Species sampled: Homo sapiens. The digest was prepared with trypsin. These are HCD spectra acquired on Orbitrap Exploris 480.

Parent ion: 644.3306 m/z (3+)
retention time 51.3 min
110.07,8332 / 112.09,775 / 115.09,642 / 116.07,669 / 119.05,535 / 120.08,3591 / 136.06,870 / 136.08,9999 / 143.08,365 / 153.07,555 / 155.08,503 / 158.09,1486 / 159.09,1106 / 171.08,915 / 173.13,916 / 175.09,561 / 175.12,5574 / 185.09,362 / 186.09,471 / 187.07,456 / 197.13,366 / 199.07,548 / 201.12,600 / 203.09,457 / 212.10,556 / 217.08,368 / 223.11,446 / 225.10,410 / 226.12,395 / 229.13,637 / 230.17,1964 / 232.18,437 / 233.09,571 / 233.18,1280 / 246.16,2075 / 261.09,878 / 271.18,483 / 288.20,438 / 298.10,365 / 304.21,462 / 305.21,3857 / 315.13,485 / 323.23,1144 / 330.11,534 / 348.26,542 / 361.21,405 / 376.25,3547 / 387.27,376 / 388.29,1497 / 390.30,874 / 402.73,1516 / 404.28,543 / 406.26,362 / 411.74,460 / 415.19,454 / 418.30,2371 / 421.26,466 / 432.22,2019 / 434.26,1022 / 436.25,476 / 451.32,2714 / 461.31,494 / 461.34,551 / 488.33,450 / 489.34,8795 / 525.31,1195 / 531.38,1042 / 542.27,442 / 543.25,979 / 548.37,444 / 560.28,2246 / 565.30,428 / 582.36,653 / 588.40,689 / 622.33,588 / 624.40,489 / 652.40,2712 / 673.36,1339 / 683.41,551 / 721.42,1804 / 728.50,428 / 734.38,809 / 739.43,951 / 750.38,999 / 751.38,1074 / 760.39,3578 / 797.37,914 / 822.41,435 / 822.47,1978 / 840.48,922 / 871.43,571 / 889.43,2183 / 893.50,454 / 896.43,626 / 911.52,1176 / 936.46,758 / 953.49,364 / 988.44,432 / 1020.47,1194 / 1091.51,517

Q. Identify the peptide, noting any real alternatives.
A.
1) (tmtpro)-ALYSTAMESIQGEAR (99%)

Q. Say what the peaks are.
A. 112.09 Imm-R-NH3, 136.08 Imm-Y, 158.09 y1-NH3, 173.13 int SI-CO, 175.09 int AM-CO, 175.12 y1, 186.09 int QG, 187.07 int GE, 199.07 int ES-H2O, 201.12 int SI, 203.09 int AM, 217.08 int ES, 229.13 y2-NH3, 233.09 int ME-CO, 246.16 y2, 261.09 int ME, 305.21 cleaved tag, 315.13 int QGE, 348.26 a1, 376.25 b1, 415.19 y4-NH3, 432.22 y4, 461.34 a2, 489.34 b2, 542.27 y5-H2O, 543.25 y5-NH3, 560.28 y5, 624.40 a3, 652.40 b3, 673.36 y6, 721.42 b4-H2O, 739.43 b4, 760.39 y7, 822.47 b5-H2O, 840.48 b5, 871.43 y8-H2O, 889.43 y8, 893.50 b6-H2O, 911.52 b6, 1020.47 y9, 1091.51 y10

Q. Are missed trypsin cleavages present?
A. It has none.

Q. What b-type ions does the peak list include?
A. b1, b2, b3, b4, b5 and b6.